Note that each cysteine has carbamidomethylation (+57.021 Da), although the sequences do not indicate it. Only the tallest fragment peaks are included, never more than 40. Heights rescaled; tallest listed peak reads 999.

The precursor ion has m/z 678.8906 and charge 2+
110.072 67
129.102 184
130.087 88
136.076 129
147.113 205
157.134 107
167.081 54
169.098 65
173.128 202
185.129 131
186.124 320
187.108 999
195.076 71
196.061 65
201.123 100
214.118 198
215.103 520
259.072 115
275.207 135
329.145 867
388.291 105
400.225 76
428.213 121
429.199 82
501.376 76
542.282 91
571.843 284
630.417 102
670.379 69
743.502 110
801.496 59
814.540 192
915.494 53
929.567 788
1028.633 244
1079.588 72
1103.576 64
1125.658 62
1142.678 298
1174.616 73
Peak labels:
- y1-H2O, 129.102
- y1-NH3, 130.087
- y1, 147.113
- int AL-CO, 157.134
- int AL, 185.129
- int VN-CO, 186.124
- a2, 187.108
- int VN, 214.118
- b2, 215.103
- y2, 275.207
- b3, 329.145
- y3, 388.291
- b4, 428.213
- int DALE, 429.199
- y4, 501.376
- y10²⁺, 571.843
- y5, 630.417
- prec-NH3²⁺, 670.379
- y6, 743.502
- y7, 814.540
- y8, 929.567
- y9, 1028.633
- y10-NH3, 1125.658
- y10, 1142.678
Shortlist: {"DVNVDALEILKK": "very strong"}
PTMs: none
Molecular formula: C60H105N15O20
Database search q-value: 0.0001
Protein: Trifunctional enzyme subunit alpha, mitochondrial (PSYICH_LOCUS4018, A0A9P0CMP8)
Protein positions: 642-653
Taxon: Psylliodes chrysocephalus
Order taken from the database: D1-V2

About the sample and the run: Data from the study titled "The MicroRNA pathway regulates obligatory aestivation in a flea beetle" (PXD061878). Taxon: Psylliodes chrysocephalus. Whole bodies of four females pooled, urea/thiourea extraction, chloroform/methanol precipitation, trypsin digestion in RapiGest, C18 StageTip cleanup; nano-LC reversed phase on Q Exactive HF, data-dependent top-10 HCD, label-free quantification in MaxQuant. Recorded for this sample: material: whole body, adult females (pool of 4). Protease: trypsin. Fragmentation by HCD.